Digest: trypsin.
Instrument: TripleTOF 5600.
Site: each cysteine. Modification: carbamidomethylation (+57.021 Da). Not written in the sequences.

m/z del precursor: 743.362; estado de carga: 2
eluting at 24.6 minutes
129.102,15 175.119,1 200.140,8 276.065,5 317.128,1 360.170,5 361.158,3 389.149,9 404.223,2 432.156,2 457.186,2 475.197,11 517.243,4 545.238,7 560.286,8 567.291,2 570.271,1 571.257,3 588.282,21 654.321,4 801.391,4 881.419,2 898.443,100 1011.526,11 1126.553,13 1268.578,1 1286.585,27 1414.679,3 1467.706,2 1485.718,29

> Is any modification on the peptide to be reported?
None.

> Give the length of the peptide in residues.
Residues: 12.

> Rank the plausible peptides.
AKCDIPFSYTQR, probability 0.99

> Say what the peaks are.
175.12 = y1, 200.14 = b2, 276.07 = CD internal, 360.17 = b3, 389.15 = CDI internal, 404.22 = y3, 457.19 = b4-H2O, 475.20 = b4, 517.24 = KCDI internal, 560.29 = a5, 567.29 = y4, 570.27 = b5-H2O, 571.26 = b5-NH3, 588.28 = b5, 654.32 = y5, 801.39 = y6, 881.42 = y7-NH3, 898.44 = y7, 1011.53 = y8, 1126.55 = y9, 1268.58 = y10-H2O, 1286.59 = y10, 1414.68 = y11, 1485.72 = precursor